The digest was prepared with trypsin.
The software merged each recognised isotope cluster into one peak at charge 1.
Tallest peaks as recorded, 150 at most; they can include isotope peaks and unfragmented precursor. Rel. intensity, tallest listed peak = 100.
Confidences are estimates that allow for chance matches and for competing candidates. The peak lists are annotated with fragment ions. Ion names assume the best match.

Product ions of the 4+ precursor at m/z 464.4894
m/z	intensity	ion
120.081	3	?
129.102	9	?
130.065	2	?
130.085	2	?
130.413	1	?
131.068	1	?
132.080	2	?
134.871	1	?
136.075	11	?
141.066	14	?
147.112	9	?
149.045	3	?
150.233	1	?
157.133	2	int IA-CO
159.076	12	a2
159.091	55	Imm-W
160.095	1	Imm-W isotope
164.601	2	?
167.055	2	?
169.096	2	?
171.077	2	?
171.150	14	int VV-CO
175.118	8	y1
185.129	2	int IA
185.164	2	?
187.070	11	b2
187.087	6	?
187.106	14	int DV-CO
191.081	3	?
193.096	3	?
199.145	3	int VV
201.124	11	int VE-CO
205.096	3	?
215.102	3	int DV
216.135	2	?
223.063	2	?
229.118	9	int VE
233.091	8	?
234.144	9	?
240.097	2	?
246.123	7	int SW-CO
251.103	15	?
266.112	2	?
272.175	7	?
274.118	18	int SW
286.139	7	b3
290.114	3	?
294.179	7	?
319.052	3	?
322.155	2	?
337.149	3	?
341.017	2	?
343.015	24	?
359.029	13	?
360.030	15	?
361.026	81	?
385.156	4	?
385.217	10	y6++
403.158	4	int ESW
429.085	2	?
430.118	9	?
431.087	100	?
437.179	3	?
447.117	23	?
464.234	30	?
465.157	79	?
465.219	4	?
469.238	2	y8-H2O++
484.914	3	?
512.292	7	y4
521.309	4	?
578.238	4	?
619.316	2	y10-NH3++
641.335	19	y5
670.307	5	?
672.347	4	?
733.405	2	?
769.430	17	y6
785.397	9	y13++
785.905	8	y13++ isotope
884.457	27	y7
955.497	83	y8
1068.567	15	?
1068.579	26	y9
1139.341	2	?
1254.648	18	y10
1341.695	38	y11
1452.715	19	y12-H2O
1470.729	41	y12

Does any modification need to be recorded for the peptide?
No.

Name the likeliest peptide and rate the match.
ADVVESWIADKETHVR 99%